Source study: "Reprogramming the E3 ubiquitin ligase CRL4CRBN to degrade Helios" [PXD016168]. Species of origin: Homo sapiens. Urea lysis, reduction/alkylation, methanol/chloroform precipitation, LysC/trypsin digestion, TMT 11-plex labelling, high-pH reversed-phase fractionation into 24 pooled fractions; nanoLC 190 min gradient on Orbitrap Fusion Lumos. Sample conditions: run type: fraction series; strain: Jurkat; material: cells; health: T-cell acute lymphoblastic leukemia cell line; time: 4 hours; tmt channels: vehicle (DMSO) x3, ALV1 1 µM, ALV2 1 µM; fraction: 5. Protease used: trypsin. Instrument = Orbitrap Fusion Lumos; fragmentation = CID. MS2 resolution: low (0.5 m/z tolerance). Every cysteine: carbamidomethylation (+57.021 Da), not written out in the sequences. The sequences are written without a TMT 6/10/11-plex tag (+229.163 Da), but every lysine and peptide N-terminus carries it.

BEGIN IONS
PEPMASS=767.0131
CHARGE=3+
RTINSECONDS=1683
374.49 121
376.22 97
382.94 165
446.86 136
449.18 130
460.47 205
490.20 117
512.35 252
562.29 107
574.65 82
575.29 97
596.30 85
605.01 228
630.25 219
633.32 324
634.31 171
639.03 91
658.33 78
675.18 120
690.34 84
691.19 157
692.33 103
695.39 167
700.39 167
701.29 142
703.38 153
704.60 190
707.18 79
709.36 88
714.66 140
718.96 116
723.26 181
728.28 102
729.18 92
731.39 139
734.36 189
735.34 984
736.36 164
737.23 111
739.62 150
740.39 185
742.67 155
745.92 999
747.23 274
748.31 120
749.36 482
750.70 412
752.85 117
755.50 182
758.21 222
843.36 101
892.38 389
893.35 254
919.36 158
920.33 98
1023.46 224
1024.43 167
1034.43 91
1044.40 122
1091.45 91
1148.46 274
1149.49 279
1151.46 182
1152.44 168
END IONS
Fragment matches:
892.38 → b(5)
633.32 → y(6) or b(3)
1148.46 → y(13)
747.23 → y(8) or b(4)-NH3
893.35 → b(5) 13C
1023.46 → b(6)
460.47 → y(10)(2+)
1151.46 → b(7)
1152.44 → b(7) 13C
1024.43 → b(6) 13C
919.36 → y(10)
449.18 → y(4)
562.29 → y(5)
920.33 → y(10) 13C
639.03 → y(14)(2+)
1034.43 → y(11)
1091.45 → y(12) or b(19)(2+)
690.34 → y(7)
574.65 → y(13)(2+)
Best hit: QM[Oxidation]QMQMQGGDGDGGALGHHV
Probability: 0.60
Alternative assignments: QMQM[Oxidation]QMQGGDGDGGALGHHV 0.35
Source protein: Septin-2 (SEPTIN2, Q15019); Organism: Homo sapiens; Precursor neutral mass: 2298.017 Da